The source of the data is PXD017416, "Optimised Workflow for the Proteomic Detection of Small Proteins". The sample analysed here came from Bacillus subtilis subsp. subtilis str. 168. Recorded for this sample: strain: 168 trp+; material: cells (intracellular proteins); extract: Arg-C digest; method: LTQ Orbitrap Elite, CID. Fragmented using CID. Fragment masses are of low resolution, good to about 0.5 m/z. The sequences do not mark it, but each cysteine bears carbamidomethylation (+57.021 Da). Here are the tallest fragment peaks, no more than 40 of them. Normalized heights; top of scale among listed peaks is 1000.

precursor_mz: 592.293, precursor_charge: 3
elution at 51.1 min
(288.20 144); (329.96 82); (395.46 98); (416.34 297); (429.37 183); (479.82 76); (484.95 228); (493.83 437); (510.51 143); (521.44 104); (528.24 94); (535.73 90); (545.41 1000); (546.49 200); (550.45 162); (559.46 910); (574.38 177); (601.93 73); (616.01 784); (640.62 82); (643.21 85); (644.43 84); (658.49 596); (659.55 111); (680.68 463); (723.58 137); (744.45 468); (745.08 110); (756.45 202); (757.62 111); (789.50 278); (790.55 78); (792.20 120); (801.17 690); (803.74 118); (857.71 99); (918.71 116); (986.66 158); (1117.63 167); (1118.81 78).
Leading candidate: MRPEEITEMIEQLR
Confidence: 99%
Close rivals: none
Chemical formula: C74H127N21O25S2
Explained intensity: 85%
Bond coverage: 7 of 13
Protein match: Uncharacterized protein YkzS (ykzS, C0H405)
Residues: 1-14
Annotation:
ion	m/z
y3	416.34
y4	545.41
y5	658.49
y5²⁺	329.96
y6	789.50
y6²⁺	395.46
y8²⁺	510.51
b6	756.45
b7²⁺	429.37
b8	986.66
b8²⁺	493.83
b9	1117.63
b9²⁺	559.46
b10²⁺	616.01
b11²⁺	680.68
b13²⁺	801.17
b8-H2O²⁺	484.95
b9-H2O²⁺	550.45
b13-H2O²⁺	792.20
b2 or y2	288.20
y12²⁺ or b12²⁺	744.45
y4 M+1	546.49
y5 M+1	659.55
b6 M+1	757.62
y6 M+1	790.55
b9 M+1	1118.81